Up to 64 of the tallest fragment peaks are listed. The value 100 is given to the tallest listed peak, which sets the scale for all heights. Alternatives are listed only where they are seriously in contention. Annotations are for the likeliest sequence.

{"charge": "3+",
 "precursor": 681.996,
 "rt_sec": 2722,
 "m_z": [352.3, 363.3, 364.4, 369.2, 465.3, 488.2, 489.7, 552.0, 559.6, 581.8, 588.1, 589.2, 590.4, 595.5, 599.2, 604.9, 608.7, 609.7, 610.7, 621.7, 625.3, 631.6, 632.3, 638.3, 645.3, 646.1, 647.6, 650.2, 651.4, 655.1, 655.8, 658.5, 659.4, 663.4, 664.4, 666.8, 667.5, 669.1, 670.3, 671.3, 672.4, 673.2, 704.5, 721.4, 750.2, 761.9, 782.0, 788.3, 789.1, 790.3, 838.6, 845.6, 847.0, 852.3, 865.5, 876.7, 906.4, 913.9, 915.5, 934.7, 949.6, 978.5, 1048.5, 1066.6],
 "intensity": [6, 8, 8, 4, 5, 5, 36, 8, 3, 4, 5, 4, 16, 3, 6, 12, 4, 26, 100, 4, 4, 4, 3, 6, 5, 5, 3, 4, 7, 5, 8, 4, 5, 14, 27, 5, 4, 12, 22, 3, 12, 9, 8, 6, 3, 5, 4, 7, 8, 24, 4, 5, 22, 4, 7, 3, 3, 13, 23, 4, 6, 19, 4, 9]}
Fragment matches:
y16+++ 610.7
y8++ 489.7
y14++ 790.3
y16++ 915.5
y15++ 847.0
y8 978.5
y10++ 590.4
b10 1066.6
y12++ or y6-NH3 704.5
b8 865.5
b3 352.3
y6 721.4
b4 465.3
Possible identities:
1) TIHIGDIDSNPC[+57.0215]C[+57.0215]GTHLK[+6.0201] (prob. 0.99)
Formula: C78[13C]6H136N26O29S2
Calculated mass: 2042.9609 Da
Explained intensity: 45%
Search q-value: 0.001
Protein match: Putative alanyl-tRNA editing protein alaX (YNL040W, P53960)
Position in protein: 229-246

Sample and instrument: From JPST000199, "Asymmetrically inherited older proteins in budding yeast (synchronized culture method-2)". This sample is of Saccharomyces cerevisiae origin. Experimental condition: run type: fraction series; material: daughter cells; time: one synchronized cell cycle from virgin G1 cells; fraction: 13. Proteolytic enzyme: trypsin. The measurements were made on LTQ Orbitrap. MS2 resolution: low (0.5 m/z tolerance).